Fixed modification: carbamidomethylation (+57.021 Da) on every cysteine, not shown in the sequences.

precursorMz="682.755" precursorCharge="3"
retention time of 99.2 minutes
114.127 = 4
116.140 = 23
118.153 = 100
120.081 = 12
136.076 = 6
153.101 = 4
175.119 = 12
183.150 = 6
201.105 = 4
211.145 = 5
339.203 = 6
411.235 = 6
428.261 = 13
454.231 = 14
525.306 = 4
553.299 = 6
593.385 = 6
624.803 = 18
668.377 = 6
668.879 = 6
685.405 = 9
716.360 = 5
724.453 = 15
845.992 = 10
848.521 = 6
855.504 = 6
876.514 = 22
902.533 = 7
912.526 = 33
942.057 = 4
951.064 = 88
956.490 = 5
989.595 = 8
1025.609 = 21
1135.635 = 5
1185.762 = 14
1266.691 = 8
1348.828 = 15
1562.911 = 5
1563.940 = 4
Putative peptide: (+32.06)-LPLQDVYK(+32.06)IGGIGTVPVGR (0.90)
Mods: a deuterated dimethyl label on the N-terminus and a deuterated dimethyl label on K8 | Elemental formula: C95H152[2H]8N24O25 | Precursor neutral mass: 2045.243 Da | Order not fixed by the main ion series: G11-I12, G13-V15, P16-G18
Annotation:
114.127 = 4 (?)
116.140 = 23 (?)
118.153 = 100 (a1)
120.081 = 12 (?)
136.076 = 6 (imm Y)
153.101 = 4 (?)
175.119 = 12 (y1)
183.150 = 6 (internal PL-CO)
201.105 = 4 (?)
211.145 = 5 (internal PL)
339.203 = 6 (internal PLQ)
411.235 = 6 (y4-NH3)
428.261 = 13 (y4)
454.231 = 14 (internal PLQD)
525.306 = 4 (?)
553.299 = 6 (internal PLQDV)
593.385 = 6 (y12²⁺)
624.803 = 18 (?)
668.377 = 6 (y7-NH3)
668.879 = 6 (?)
685.405 = 9 (y7)
716.360 = 5 (internal PLQDVY)
724.453 = 15 (y14²⁺)
845.992 = 10 (y16²⁺)
848.521 = 6 (?)
855.504 = 6 (y9)
876.514 = 22 (?)
902.533 = 7 (y17²⁺)
912.526 = 33 (y10)
942.057 = 4 (y18-H2O²⁺)
951.064 = 88 (y18²⁺)
956.490 = 5 (?)
989.595 = 8 (?)
1025.609 = 21 (y11)
1135.635 = 5 (?)
1185.762 = 14 (y12)
1266.691 = 8 (?)
1348.828 = 15 (y13)
1562.911 = 5 (y15)
1563.940 = 4 (?)

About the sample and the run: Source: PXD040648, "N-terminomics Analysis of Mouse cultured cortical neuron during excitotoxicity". The specimen is from Mus musculus. Conditions of this sample: strain: C57BL/6; material: primary cortical neurons (embryonic, 7 days in vitro); medium: neurobasal medium with B27; extract: N-terminal peptide enrichment (TAILS); fraction: fraction 2. Digestion protease: trypsin. Recorded with HCD fragmentation (instrument: LTQ Orbitrap).